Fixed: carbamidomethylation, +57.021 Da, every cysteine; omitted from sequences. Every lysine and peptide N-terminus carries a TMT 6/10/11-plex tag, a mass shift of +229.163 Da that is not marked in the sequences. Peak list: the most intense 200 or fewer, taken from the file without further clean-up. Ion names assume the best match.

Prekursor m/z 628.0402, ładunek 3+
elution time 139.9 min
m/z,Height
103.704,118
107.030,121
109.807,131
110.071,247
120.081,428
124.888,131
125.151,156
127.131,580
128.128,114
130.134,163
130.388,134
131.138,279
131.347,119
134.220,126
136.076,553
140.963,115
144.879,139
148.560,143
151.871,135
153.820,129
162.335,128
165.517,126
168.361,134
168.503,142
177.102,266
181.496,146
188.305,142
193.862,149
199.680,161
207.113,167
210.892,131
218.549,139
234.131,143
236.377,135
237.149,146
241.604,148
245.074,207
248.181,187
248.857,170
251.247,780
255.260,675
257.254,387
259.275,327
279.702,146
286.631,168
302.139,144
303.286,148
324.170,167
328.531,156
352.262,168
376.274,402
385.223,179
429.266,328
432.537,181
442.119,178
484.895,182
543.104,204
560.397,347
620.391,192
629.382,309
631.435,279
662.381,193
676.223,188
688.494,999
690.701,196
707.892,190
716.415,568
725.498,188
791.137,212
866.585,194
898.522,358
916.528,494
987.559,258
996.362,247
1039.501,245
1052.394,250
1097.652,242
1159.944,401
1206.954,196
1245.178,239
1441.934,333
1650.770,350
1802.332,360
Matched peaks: reporter at 127.131 | reporter at 128.128 | reporter at 130.134 | reporter at 131.138 | immonium Y at 136.076 | y1 at 376.274 | b2 at 429.266 | y3 at 560.397 | y4 at 631.435 | b5 at 716.415 | b7-H2O at 898.522 | b7 at 916.528 | b8 at 987.559
Best hit: AQLSSLSATYAALK, probability 0.99
Mods: only the fixed ones; Elemental formula: C79[13C]8H146N18[15N]2O25; Matched intensity: 24%; Measured neutral mass: 1881.099 Da; Stretches of unproven order: A1-Q2, L3-S5, L6-S7, T9-Y10, A12-L13

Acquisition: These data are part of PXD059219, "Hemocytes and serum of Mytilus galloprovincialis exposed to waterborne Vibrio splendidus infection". Sample origin: Mytilus galloprovincialis. Sample conditions: run type: fraction series; material: hemocytes; tmt mix: 5 control and 5 Vibrio splendidus infected pools; fraction: high pH fraction 8. The proteins were cleaved with trypsin. Instrument for these spectra: LTQ Orbitrap Elite.